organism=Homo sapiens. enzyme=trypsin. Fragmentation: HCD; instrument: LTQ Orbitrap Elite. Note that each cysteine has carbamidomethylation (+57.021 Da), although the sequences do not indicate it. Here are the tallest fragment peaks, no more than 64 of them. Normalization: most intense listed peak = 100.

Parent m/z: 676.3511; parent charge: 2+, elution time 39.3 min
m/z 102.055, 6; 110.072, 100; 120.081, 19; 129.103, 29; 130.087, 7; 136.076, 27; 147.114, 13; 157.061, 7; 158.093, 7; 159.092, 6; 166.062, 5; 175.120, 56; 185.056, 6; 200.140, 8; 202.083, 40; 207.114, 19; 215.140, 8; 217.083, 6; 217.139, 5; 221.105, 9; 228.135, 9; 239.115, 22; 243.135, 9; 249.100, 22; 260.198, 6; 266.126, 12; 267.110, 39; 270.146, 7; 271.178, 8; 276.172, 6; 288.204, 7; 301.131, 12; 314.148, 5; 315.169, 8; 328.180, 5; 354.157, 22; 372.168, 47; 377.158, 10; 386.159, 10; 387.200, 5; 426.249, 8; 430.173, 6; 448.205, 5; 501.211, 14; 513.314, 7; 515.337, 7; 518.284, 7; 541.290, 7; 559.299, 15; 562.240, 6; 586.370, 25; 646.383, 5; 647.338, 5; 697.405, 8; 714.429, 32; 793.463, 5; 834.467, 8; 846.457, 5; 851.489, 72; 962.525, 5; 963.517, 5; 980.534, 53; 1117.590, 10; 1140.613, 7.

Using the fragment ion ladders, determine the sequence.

The precursor has m/z 676.3511 and charge 2+, which gives a neutral mass of 1350.688 Da.

From the C-terminus, the y series, with water plus one proton (19.018) as its origin:
y1 175.120: +156.102 = R
y2 288.204: +113.084 = L/I
y4 515.337: +227.133 = possibly A + R, or L/I + N, or Q + V
y5 586.370: +71.033 = A
y6 714.429: +128.059 = Q
y7 851.489: +137.060 = H
y8 980.534: +129.045 = E
y9 1117.590: +137.056 = H
From: last y ion; to: whole peptide (MH+); difference: 234.10 = possibly A + Y, or F + S, or H + P

b ions read from the N-terminal end; the starting point is a proton (1.007):
b(n) 372.168: +371.161 = a stretch of undetermined residues
b(n) 501.211: +129.043 = E

These singly charged ions give only part of the sequence: {234.10}HEHQA{227.133}LR. Mass does not tell L from I, so L stands for either.

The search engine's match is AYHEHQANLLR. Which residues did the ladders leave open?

234.10: AY, 234.100 by calculation
227.133: NL, 227.127 by calculation
Total: 1350.679 Da calculated, 1350.688 Da from the precursor.

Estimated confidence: 99%
Identified fragments:
102.055: Imm-E
110.072: Imm-H
136.076: Imm-Y
158.093: y_1-NH3
175.120: y_1
200.140: internal-NL-CO
207.114: a_2
228.135: internal-NL
239.115: internal-HE-CO
249.100: internal-HE-H2O
266.126: internal-HQ
267.110: internal-HE
271.178: y_2-NH3
288.204: y_2
301.131: internal-YH
314.148: internal-QAN
354.157: b_3-H2O
372.168: b_3
426.249: y_7++
430.173: internal-YHE
501.211: b_4
515.337: y_4
559.299: y_9++
586.370: y_5
697.405: y_6-NH3
714.429: y_6
834.467: y_7-NH3
851.489: y_7
962.525: y_8-H2O
980.534: y_8
1117.590: y_9